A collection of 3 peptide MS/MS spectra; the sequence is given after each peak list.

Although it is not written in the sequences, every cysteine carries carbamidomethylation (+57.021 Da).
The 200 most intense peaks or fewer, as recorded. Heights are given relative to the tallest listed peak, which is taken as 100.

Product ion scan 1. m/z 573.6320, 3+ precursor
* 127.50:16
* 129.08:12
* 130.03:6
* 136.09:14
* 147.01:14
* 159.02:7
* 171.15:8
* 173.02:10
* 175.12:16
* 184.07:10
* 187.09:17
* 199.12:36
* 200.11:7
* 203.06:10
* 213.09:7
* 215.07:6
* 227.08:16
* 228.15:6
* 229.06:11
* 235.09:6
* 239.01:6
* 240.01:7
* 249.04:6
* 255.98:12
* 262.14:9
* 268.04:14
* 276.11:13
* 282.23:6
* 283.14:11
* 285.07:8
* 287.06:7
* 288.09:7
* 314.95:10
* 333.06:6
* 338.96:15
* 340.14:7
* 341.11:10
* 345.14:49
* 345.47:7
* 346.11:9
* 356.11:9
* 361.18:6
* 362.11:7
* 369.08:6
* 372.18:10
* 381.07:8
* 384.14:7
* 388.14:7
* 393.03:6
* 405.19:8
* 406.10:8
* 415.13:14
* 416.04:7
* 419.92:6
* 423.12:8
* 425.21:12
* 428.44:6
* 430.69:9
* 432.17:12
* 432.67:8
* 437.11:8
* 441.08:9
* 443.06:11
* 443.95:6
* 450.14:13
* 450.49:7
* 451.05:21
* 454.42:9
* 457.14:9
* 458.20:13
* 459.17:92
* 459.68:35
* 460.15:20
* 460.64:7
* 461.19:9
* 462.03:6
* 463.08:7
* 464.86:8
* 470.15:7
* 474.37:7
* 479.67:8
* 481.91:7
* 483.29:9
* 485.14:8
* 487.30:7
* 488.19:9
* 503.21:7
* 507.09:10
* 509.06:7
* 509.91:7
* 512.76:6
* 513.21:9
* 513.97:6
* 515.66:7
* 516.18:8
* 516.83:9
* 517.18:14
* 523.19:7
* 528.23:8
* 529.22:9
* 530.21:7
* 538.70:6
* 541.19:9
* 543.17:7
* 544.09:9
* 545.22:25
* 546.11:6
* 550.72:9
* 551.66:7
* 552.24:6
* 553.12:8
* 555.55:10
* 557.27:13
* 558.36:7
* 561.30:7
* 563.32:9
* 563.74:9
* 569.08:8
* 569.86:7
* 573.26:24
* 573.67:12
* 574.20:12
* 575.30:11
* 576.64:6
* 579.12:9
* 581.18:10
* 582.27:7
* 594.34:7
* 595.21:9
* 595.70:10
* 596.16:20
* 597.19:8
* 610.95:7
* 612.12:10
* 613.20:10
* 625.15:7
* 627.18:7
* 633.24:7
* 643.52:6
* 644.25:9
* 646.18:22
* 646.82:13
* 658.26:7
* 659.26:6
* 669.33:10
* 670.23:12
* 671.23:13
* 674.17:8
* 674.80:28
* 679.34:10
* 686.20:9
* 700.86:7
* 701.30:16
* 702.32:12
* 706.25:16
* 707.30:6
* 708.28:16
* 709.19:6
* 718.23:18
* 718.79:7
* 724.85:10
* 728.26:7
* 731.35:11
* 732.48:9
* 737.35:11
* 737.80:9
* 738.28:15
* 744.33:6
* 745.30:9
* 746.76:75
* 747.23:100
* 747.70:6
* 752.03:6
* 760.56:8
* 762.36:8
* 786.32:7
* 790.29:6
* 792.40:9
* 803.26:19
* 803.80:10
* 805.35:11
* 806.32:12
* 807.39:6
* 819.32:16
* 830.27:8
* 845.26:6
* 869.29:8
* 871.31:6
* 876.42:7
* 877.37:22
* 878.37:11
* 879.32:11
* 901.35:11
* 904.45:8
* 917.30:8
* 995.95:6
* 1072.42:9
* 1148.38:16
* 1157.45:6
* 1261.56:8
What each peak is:
175.12 → y1
199.12 → a2
227.08 → b2
345.14 → y3
459.17 → y8++
516.83 → y9++
529.22 → b6
545.22 → y10++
557.27 → y5
595.70 → y11++
646.18 → y12++
674.80 → y13++
718.23 → y14++
747.23 → y15++
803.26 → y16++
Potential peptides:
- LLGSGTTGN(deam)GFRPDLGR: 95%
Chemical formula: C73H119N23O25
Order taken from the database: G10-R12, P13-D14, L15-G16

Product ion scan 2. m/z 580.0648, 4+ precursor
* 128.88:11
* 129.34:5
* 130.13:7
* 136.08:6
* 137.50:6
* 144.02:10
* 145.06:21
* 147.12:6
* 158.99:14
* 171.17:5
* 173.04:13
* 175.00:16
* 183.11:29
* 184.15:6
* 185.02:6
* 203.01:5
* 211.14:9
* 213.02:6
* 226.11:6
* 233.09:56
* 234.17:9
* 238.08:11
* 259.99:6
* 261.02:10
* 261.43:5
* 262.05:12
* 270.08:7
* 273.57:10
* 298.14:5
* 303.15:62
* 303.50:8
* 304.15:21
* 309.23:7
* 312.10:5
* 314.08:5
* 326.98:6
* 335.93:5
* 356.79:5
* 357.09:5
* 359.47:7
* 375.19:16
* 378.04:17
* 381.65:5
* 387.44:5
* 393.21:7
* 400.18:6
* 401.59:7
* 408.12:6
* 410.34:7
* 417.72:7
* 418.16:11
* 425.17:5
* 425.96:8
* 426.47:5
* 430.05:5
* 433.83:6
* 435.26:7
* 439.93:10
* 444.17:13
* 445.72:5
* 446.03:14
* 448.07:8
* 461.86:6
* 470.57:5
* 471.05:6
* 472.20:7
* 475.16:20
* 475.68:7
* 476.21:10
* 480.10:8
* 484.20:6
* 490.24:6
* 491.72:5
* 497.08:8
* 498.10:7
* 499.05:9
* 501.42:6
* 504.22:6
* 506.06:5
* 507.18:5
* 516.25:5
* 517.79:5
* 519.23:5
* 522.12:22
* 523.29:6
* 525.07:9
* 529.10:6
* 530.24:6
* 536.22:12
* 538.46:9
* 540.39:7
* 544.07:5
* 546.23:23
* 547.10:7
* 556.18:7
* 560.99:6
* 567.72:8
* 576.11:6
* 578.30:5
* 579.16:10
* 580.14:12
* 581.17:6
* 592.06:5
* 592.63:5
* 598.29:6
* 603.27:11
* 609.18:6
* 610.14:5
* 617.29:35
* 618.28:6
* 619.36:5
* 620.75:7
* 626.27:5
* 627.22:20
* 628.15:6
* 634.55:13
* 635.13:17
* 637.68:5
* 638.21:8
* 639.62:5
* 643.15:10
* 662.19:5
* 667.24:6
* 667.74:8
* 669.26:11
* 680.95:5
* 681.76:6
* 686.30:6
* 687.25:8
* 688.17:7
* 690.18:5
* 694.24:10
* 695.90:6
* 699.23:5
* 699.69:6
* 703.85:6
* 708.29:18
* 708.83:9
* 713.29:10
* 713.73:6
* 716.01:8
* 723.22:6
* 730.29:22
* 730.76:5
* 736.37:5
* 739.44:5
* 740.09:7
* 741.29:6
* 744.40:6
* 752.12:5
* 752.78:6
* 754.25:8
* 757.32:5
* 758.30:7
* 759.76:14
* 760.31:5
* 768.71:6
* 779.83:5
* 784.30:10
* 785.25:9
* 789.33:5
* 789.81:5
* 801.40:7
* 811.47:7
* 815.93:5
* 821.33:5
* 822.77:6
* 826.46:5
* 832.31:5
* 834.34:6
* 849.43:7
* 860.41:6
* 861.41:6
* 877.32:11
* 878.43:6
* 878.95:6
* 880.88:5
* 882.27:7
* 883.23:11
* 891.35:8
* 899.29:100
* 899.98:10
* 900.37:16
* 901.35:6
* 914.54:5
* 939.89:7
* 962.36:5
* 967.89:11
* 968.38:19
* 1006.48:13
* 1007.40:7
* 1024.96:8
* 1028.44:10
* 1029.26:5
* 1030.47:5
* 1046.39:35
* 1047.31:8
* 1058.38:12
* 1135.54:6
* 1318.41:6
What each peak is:
145.06 → a2
173.04 → b2
175.00 → y1
238.08 → y4++
270.08 → b3
273.57 → y5++
303.15 → y2
418.16 → y3
475.16 → y4
536.22 → b11++
546.23 → y5
547.10 → y5 M+1
617.29 → y6
618.28 → y6 M+1
713.29 → y7-NH3
730.29 → y7
759.76 → y14++
877.32 → y8 or b17-H2O++
967.89 → y18++
1006.48 → y9
1007.40 → y9 M+1
Potential peptides:
- TAPIGTEELASLKEFIAAGN(deam)KR: 98%
Chemical formula: C102H169N27O34
Order taken from the database: T1-A2, G5-E8, L9-S11, L12-K13, E14-F15

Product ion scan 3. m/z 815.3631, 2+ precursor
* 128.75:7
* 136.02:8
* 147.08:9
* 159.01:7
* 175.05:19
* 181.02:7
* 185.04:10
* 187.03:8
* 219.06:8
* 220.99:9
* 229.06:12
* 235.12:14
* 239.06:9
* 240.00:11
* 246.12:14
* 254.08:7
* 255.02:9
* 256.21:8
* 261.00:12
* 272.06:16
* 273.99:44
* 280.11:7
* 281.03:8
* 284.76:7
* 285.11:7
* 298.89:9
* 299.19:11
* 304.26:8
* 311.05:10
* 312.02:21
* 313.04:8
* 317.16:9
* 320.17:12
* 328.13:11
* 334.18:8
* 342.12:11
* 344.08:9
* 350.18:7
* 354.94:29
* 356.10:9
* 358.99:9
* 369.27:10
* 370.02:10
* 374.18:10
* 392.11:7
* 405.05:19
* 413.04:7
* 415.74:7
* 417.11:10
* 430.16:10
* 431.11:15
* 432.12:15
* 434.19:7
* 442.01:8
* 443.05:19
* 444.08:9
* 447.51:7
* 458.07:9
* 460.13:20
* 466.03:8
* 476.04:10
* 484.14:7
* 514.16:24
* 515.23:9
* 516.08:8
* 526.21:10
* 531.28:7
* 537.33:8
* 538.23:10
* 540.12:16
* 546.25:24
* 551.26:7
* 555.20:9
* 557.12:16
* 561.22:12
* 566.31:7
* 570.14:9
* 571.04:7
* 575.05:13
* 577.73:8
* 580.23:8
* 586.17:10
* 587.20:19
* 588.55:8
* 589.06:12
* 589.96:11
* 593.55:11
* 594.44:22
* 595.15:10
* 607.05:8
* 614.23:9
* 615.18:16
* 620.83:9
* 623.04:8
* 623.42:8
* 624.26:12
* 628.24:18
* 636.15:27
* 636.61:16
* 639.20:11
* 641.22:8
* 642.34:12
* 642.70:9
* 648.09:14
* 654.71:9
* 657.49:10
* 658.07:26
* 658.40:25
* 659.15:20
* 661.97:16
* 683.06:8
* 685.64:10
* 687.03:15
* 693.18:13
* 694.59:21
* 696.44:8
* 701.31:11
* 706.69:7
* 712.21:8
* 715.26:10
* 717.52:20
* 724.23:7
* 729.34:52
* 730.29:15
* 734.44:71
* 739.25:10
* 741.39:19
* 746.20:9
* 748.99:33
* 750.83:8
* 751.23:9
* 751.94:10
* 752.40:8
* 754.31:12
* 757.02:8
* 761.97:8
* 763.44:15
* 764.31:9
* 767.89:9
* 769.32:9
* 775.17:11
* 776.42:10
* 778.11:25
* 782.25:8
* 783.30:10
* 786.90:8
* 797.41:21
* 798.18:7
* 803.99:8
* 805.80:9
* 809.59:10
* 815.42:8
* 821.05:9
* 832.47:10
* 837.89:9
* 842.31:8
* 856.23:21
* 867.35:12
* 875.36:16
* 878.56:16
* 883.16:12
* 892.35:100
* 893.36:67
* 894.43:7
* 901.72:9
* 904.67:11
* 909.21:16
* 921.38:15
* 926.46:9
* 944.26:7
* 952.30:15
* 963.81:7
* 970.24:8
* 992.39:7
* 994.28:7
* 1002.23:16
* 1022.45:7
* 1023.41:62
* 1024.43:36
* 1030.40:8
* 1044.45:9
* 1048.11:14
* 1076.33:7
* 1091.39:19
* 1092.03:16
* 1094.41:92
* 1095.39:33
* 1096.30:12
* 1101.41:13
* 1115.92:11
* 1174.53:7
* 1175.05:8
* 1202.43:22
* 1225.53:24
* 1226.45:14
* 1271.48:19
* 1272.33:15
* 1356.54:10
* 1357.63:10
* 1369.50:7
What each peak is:
136.02 → immonium Y
175.05 → y1
229.06 → y2-NH3
246.12 → y2
273.99 → b3
342.12 → y3-NH3
405.05 → b4
587.20 → y5
589.06 → b6-H2O
607.05 → b6
641.22 → y6-NH3
729.34 → y7
730.29 → y7 M+1
734.44 → y13-H2O++
875.36 → y8-NH3
892.35 → y8
893.36 → y8 M+1
944.26 → a9
1023.41 → y9
1024.43 → y9 M+1
1094.41 → y10
1095.39 → y10 M+1
1225.53 → y11
1226.45 → y11 M+1
1271.48 → b12
1272.33 → b12 M+1
1356.54 → y12
1357.63 → y12 M+1
Potential peptides:
- SGEMMAMYAANNIAR: 99%
Chemical formula: C66H108N20O22S3
Order taken from the database: S1-E3

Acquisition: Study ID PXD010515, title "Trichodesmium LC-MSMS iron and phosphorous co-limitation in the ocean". The sample was sourced from Trichodesmium erythraeum IMS101. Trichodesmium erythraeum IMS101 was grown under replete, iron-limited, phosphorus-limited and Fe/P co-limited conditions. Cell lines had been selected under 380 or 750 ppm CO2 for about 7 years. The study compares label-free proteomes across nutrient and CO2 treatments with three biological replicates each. Sample conditions: strain: IMS101. The digesting enzyme was trypsin. The peptides were measured on Orbitrap Fusion. The fragment scans are low resolution (about ±0.5 m/z).